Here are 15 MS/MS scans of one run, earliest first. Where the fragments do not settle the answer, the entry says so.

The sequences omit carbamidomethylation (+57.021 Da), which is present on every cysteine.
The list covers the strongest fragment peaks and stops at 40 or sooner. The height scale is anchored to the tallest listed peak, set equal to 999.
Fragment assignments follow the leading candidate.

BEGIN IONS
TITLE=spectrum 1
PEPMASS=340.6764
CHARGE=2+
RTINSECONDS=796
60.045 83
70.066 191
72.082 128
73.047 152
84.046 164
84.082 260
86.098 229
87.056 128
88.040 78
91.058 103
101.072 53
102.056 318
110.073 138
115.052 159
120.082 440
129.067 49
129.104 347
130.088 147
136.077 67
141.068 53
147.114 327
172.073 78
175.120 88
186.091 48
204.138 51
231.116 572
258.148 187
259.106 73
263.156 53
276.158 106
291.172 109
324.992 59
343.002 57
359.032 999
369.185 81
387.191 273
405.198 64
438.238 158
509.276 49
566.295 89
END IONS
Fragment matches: imm S = 60.045; imm K-17 = 84.082; a2 = 87.056; b2 = 115.052; imm F = 120.082; y1-18 = 129.104; y1-17 = 130.088; y1 = 147.114; b3 = 172.073; GGA internal = 186.091; y2 = 204.138; y3 = 291.172; y4 = 438.238; y5 = 509.276; y6 = 566.295
Peptide matches:
* GGGAFSGK, probability 99%
Bond coverage: 6 of 7

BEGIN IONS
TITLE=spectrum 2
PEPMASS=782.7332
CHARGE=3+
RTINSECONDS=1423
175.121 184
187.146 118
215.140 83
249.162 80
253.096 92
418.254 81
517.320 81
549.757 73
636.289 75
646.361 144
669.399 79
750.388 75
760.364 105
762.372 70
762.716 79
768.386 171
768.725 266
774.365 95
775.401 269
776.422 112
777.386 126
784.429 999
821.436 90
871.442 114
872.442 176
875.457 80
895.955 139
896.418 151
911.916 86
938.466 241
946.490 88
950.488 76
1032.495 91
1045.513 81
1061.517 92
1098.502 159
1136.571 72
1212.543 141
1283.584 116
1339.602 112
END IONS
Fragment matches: y1 = 175.121; a2 = 187.146; b2 = 215.140; y3 = 418.254; y4 = 517.320; y8^2+ = 549.757; y5 = 646.361; y6 = 775.401; b13-18^2+ = 777.386; y7 = 938.466; y8 = 1098.502; y9 = 1212.543; y10 = 1283.584
Peptide matches:
* LTGIK[+43.0058]HELQANCYEEVKDR, probability 35%

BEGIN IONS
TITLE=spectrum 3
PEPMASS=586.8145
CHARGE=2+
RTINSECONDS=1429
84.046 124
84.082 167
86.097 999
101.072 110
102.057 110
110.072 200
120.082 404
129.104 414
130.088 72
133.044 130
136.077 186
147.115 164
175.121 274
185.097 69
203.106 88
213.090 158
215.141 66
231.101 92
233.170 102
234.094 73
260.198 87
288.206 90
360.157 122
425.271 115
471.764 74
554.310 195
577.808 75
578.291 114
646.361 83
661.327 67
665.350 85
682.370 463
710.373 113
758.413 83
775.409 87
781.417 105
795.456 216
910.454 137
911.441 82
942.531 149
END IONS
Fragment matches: imm E-18 = 84.046; imm L/I = 86.097; imm Q = 101.072; a1 = 102.057; imm H = 110.072; imm F = 120.082; y1 = 175.121; a2 = 203.106; b2-18 = 213.090; b2 = 231.101; y2 = 288.206; b3-18 = 360.157; y3 = 425.271; y7^2+ = 471.764; y4 = 554.310; parent-18^2+ = 577.808; y5-17 = 665.350; y5 = 682.370; y6 = 795.456; y7 = 942.531
Peptide matches:
* ETFIQEHLR, probability 99%
Bond coverage: 7 of 8

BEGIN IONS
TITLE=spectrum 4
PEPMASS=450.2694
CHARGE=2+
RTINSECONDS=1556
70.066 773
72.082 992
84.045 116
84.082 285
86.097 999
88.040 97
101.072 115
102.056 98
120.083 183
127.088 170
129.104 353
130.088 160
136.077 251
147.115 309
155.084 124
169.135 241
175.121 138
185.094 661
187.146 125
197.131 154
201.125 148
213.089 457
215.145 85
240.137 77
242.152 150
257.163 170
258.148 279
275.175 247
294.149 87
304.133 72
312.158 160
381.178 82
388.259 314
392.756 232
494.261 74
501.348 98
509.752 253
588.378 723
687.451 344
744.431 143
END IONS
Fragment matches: imm P = 70.066; imm V = 72.082; imm Q-17 = 84.045; imm K-17 = 84.082; imm L/I = 86.097; a1 = 88.040; imm Q = 101.072; y1-18 = 129.104; y1-17 = 130.088; y1 = 147.115; PV-28 internal = 169.135; a2 = 185.094; PV internal = 197.131; SI internal = 201.125; b2 = 213.089; IQ internal = 242.152; y2-18 = 257.163; y2-17 = 258.148; y2 = 275.175; b3-18 = 294.149; b3 = 312.158; b4-18 = 381.178; y3 = 388.259; y7^2+ = 392.756; b5-18 = 494.261; y4 = 501.348; y5 = 588.378; y6 = 687.451
Peptide matches:
* DPVSIIQK, probability 99%
Bond coverage: 7 of 7

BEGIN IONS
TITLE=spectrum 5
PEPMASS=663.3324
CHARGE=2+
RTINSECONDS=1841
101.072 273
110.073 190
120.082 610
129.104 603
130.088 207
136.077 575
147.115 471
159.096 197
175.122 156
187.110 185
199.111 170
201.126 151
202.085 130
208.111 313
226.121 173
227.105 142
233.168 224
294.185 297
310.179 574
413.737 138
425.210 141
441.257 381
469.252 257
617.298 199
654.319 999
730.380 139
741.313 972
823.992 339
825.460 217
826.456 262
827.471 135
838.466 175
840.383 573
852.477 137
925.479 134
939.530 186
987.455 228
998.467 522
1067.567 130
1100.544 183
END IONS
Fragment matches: a1 = 101.072; imm F = 120.082; y1-18 = 129.104; y1-17 = 130.088; imm Y = 136.077; y1 = 147.115; VS internal = 187.110; SGG internal = 202.085; b2-18 = 208.111; b2 = 226.121; y2 = 310.179; y3 = 425.210; b4-17 = 469.252; parent-18^2+ = 654.319; y7 = 741.313; y8 = 840.383; y9 = 987.455; b10-18 = 998.467; y10 = 1100.544
Peptide matches:
* QPLFVSGGDDYK, probability 99%
Bond coverage: 7 of 11

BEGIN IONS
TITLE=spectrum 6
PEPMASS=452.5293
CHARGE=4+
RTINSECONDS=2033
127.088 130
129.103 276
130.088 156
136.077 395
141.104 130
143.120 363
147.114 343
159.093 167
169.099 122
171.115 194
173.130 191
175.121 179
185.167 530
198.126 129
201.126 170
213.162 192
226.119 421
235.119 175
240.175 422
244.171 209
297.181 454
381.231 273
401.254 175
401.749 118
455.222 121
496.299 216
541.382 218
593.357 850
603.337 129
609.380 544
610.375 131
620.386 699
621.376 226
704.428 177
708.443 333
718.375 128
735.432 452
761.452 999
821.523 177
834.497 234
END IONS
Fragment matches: y1 = 175.121; a2 = 185.167; b2 = 213.162; y5^2+ = 297.181; y7^2+ = 381.231; y4 = 496.299; y5 = 593.357; y7 = 761.452; b7 = 821.523
Peptide matches:
* IVIRPLEPQPAPHLAR, probability 90%
Bond coverage: 6 of 15

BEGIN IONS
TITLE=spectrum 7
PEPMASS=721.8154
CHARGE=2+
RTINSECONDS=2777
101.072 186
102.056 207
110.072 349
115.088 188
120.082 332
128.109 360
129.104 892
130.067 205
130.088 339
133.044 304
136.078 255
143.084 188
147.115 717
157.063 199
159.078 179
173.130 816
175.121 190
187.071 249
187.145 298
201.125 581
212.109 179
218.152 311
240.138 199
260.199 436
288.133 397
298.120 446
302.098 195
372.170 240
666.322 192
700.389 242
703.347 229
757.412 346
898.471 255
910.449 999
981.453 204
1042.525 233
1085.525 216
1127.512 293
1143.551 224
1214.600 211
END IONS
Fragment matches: a1 = 102.056; imm F = 120.082; y1-18 = 129.104; y1-17 = 130.088; imm C(cam) = 133.044; y1 = 147.115; y2-17 = 201.125; y2 = 218.152; a2 = 288.133; b2-18 = 298.120; y6 = 666.322; y8 = 910.449
Peptide matches:
* EWGCPFMETSAK, probability 60%

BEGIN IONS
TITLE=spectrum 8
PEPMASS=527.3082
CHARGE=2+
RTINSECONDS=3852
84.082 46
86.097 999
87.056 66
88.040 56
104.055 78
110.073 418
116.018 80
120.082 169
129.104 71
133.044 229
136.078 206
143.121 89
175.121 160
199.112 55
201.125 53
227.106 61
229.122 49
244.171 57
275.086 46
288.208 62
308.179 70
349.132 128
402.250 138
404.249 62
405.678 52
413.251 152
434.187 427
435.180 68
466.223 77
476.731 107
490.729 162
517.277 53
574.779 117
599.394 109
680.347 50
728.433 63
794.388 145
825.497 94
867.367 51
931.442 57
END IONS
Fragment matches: imm L/I = 86.097; imm D = 88.040; y1 = 175.121; a2 = 201.125; b2 = 229.122; y7-18^2+ = 404.249; y7^2+ = 413.251; y5 = 599.394; y6 = 728.433; y7 = 825.497
Peptide matches:
* IDPETLLPR, probability 65%

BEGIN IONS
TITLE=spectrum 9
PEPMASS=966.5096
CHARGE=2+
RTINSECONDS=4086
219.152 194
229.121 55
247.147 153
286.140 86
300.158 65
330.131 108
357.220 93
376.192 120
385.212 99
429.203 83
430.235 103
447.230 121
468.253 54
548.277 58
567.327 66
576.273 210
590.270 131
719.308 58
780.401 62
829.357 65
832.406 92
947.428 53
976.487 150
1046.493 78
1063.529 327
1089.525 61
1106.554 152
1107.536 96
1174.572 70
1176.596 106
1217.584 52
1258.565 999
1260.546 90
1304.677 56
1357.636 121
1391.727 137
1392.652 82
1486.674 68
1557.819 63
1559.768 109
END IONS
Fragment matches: none
Peptide matches: not identified

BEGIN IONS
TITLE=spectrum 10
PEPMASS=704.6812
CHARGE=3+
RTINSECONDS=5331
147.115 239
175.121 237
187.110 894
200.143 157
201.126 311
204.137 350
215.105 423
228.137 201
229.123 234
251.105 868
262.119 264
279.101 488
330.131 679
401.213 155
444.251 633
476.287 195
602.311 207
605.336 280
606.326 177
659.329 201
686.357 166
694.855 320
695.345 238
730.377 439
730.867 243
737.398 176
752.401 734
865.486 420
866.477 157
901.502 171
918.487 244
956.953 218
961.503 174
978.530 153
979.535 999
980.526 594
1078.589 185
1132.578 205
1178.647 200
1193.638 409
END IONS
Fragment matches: y1 = 147.115; y2-17 = 187.110; y2 = 204.137; a2 = 251.105; b2 = 279.101; y12^2+ = 602.311; y13^2+ = 659.329; y14^2+ = 694.855; y15^2+ = 730.377; y7 = 737.398; y9 = 961.503; y11 = 1132.578
Peptide matches:
* DYFNLAANAGNSHAMAFLGK, probability 90%
Bond coverage: 10 of 19

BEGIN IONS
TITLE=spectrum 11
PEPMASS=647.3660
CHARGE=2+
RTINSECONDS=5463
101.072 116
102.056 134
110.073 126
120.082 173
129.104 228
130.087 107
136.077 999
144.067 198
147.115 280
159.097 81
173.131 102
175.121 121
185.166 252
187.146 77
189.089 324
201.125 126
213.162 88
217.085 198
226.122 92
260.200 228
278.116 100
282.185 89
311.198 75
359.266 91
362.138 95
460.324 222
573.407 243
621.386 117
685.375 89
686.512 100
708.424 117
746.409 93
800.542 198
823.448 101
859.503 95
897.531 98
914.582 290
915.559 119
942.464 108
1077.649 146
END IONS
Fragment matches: y1-18 = 129.104; y1-17 = 130.087; imm Y = 136.077; y1 = 147.115; TV-28 internal = 173.131; VL-28 internal = 185.166; a2 = 189.089; TV internal = 201.125; VL internal = 213.162; b2 = 217.085; y2 = 260.200; YN internal = 278.116; y3 = 359.266; b3-18 = 362.138; y4 = 460.324; y5 = 573.407; y7 = 800.542; y8 = 914.582; y9 = 1077.649
Peptide matches:
* DTYNNILTVLK, probability 99%
Bond coverage: 8 of 10

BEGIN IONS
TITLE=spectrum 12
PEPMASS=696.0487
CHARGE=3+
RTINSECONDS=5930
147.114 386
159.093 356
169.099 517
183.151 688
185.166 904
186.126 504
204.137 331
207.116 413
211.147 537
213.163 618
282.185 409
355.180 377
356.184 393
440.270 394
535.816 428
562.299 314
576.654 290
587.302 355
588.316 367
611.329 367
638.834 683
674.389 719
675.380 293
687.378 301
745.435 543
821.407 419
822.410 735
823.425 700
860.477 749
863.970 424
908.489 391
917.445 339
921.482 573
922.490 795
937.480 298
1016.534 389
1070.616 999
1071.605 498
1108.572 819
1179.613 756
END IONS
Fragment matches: y1 = 147.114; y11^2+ = 535.816; y5 = 562.299; y6 = 675.380; y9 = 860.477; b10 = 917.445; b11 = 1016.534; y11 = 1070.616
Peptide matches:
* YGGNGIVGAQVPLGAGIALACK, probability 75%

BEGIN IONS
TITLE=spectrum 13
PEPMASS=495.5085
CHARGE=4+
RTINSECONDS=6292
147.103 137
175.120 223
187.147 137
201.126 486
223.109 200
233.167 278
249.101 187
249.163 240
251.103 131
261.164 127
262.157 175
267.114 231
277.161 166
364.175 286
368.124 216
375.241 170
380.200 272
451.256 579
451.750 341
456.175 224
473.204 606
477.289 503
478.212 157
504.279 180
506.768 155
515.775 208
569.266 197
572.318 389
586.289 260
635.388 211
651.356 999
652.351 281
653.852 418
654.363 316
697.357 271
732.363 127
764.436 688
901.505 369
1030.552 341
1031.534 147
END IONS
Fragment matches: y1 = 175.120; LS internal = 201.126; SY-28 internal = 223.109; IF-28 internal = 233.167; EH-18 internal = 249.101; SY internal = 251.103; IF internal = 261.164; y2 = 262.157; EH internal = 267.114; y3 = 375.241; IEH internal = 380.200; y7^2+ = 451.256; b4-17 = 456.175; b4 = 473.204; y4 = 504.279; y8-18^2+ = 506.768; y8^2+ = 515.775; b5-17 = 569.266; y9^2+ = 572.318; b5 = 586.289; y5 = 651.356; y10^2+ = 653.852; y11^2+ = 697.357; y6 = 764.436; y7 = 901.505; y8 = 1030.552
Peptide matches:
* DKDNLSYIEHIFEISR, probability 99%
Bond coverage: 12 of 15

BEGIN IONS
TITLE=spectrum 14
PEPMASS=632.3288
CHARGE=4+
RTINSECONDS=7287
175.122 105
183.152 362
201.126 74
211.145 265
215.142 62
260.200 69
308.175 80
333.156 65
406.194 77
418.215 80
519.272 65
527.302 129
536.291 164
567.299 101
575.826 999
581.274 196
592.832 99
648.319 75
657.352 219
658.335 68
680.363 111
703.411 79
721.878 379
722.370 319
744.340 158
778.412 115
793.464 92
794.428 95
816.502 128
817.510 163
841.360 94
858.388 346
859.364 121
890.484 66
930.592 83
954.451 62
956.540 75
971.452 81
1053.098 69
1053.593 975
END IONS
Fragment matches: y1 = 175.122; b3 = 308.175; y3 = 418.215; b14^3+ = 519.272; b10^2+ = 536.291; y4 = 581.274; b11^2+ = 592.832; b12^2+ = 657.352; b13^2+ = 721.878; y5 = 744.340; b14^2+ = 778.412; y6-17 = 841.360; y6 = 858.388; y15^2+ = 954.451; y7 = 971.452
Peptide matches:
* GLHIVVHADELEELINYYQDR, probability 99%
Bond coverage: 12 of 20

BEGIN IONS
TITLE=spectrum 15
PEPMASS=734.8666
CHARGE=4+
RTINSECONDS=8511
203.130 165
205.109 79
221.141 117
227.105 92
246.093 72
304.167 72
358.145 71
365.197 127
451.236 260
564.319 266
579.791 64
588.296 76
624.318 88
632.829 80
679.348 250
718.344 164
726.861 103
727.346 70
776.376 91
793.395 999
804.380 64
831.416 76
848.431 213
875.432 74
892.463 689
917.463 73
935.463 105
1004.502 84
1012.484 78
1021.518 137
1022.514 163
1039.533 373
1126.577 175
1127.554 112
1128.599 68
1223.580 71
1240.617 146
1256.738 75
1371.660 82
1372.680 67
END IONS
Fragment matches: MN internal = 246.093; y2 = 304.167; b3 = 365.197; y3 = 451.236; y4 = 564.319; b11-18^2+ = 588.296; b12-17^2+ = 624.318; b12^2+ = 632.829; y5 = 679.348; b14-17^2+ = 718.344; b14^2+ = 726.861; y6-17 = 776.376; y6 = 793.395; b8-17 = 831.416; b8 = 848.431; y7-17 = 875.432; y7 = 892.463; b9-18 = 917.463; b9 = 935.463; b10-18 = 1004.502; y8-18 = 1021.518; y8-17 = 1022.514; y8 = 1039.533; y9 = 1126.577; y10-17 = 1223.580; y10 = 1240.617; y11 = 1371.660; b25-18^2+ = 1372.680
Peptide matches:
* QVHPDTGISSK[+43.0058]AMGIMNSFVNDIFER, probability 85%
Bond coverage: 15 of 25

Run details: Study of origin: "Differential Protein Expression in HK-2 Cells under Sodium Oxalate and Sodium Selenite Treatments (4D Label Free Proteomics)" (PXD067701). Organism of origin: Homo sapiens. Sample conditions: strain: HK-2; material: cells. Peptides were produced with trypsin as the protease. Fragmentation was carried out by HCD, with Q Exactive as the instrument.